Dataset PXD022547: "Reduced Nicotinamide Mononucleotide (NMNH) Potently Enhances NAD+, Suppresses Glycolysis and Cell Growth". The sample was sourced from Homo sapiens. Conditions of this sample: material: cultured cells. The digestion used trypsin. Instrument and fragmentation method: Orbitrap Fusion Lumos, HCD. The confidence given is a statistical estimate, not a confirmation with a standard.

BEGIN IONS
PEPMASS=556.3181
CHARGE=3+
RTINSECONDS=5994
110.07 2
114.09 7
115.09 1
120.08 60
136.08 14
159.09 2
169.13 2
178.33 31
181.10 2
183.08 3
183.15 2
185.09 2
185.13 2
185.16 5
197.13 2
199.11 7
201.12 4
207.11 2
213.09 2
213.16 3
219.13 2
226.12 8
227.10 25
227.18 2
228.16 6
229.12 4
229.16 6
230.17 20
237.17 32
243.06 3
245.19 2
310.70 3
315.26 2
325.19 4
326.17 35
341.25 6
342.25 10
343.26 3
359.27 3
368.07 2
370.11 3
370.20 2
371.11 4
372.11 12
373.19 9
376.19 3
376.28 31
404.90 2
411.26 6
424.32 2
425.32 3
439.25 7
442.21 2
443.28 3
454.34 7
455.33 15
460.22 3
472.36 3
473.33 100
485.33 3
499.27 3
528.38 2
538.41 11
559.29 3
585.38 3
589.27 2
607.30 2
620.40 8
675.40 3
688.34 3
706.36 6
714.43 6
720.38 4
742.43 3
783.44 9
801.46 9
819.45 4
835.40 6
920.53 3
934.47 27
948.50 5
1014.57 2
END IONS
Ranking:
1. VPQFSFLDIFPK(tmt): 0.99
Modified residues: a TMT 6/10/11-plex tag on K12; Chemical formula: C80[13C]4H124N15[15N]O19; Precursor error: -0.5 ppm; Intensity explained: 50%; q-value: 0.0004; Protein match: E3 ubiquitin-protein ligase RNF213 (RNF213, Q63HN8); Species: Homo sapiens; Stretches of unproven order: V1-P2, F4-S5, L7-D8
Ions assigned:
  376.28 y1
  473.33 y2
  237.17 y2²⁺
  620.40 y3
  310.70 y3²⁺
  197.13 b2
  325.19 b3
  559.29 b5
  706.36 b6
  934.47 b8
  688.34 b6-H2O
  169.13 a2
  201.12 internal LD-CO
  226.12 internal PQ
  229.12 internal LD
  373.19 internal PQF
  376.19 internal FLD
  460.22 internal PQFS
  720.38 internal PQFSFL
  120.08 imm. F
  230.17 tag ion